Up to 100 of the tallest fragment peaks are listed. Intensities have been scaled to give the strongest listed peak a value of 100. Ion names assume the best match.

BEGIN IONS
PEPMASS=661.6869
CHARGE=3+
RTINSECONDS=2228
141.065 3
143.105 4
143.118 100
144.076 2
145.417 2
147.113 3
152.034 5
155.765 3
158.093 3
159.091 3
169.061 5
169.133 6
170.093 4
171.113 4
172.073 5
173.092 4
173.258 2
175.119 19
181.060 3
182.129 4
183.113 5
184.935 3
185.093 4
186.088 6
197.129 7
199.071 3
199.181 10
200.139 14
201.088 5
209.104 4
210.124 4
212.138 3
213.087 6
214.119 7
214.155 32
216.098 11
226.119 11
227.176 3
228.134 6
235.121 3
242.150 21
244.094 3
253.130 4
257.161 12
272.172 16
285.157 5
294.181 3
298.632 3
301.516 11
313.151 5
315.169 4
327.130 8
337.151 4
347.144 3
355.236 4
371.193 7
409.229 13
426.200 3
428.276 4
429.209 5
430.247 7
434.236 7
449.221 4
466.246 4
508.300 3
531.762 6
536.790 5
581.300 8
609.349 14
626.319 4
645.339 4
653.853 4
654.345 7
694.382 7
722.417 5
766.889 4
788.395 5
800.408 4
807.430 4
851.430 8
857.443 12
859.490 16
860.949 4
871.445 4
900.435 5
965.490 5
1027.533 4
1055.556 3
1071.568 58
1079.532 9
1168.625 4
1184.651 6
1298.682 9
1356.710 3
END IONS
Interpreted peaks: a1 = 143.118, y1-NH3 = 158.093, b1 = 171.113, internal-AE-CO = 173.092, y1 = 175.119, internal-PD-CO = 185.093, internal-QV-CO = 200.139, internal-AE = 201.088, internal-PD = 213.087, internal-VN = 214.119, a2 = 214.155, internal-SQ = 216.098, internal-QV = 228.134, internal-HP = 235.121, b2 = 242.150, y2 = 272.172, internal-SQV = 315.169, b3 = 371.193, y3 = 409.229, internal-SQVN = 429.209, y7++ = 430.247, y4 = 508.300, y15+++ = 581.300, y5 = 609.349, y7 = 859.490, y15++ = 871.445, y9 = 1071.568, y10 = 1184.651, y11 = 1298.682
Best match: (cam)-IAESQVNIPDHITVHPR
Conf.: probable, 85%
Alternative assignments: nothing close
PTMs: carbamidomethylation on the N-terminus
Precursor error: +2.8 ppm
Matched intensity: 57%
Observed mass: 1982.039 Da

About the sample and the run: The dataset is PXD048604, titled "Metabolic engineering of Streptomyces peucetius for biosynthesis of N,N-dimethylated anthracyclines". This one is from Streptomyces peucetius subsp. caesius. The peptides come from proteins digested with trypsin. These are HCD spectra acquired on Q Exactive HF.